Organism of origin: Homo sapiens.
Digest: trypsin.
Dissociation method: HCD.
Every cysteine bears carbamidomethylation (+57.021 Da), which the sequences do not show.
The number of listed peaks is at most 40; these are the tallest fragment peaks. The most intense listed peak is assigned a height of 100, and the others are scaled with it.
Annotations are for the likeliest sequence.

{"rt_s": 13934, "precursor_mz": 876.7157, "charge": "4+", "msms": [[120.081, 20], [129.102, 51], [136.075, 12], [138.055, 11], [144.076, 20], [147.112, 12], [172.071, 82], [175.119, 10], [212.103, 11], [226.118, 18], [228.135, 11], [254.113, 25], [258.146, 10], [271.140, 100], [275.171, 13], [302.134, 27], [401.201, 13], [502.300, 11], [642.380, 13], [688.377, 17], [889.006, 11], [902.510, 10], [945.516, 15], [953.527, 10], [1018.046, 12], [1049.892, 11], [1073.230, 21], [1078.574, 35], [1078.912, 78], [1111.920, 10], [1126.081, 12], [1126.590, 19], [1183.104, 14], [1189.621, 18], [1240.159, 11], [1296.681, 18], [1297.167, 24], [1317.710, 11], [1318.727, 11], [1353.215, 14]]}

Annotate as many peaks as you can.
y_1 +K (147.112), y_2 +Q (275.171), y_4 +NI (502.300), y_5 +W (688.377), y_7 +TL (902.510), y_10 +SAE (1189.621), y_11 +K (1317.710), y_15++ (889.006), y_16++ +E (953.527), y_17++ +E (1018.046), y_19++ +SE (1126.081), y_20++ +N (1183.104), y_22++ +NL (1296.681), y_23++ +I (1353.215), y_28+++ (1078.574), b_2 +NG (172.071), b_3 +V (271.140), y_1-H2O (129.102), y_2-NH3 (258.146), b_3-NH3 (254.113), a_2 (144.076), internal IN (228.135), internal VSD (302.134), internal VSDV (401.201), immonium F (120.081), y_28+++ iso1 (1078.912), y_19++ iso1 (1126.590)

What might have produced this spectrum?
NGVSDVVKINLNSEEEALFKKSAETLWNIQK
How sure: almost certain

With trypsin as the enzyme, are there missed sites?
3, on the C-terminal side of K8, K20 and K21.

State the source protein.
L-lactate dehydrogenase C chain (LDHC, P07864), residues 298 to 328.

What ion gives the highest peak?
Peak m/z 271.140 -> b_3: the first 3 residues (NGV), charge 1+.

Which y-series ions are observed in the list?
y1, y2, y4, y5, y7, y10, y11, y15, y16, y17, y19, y20, y22, y23 and y28.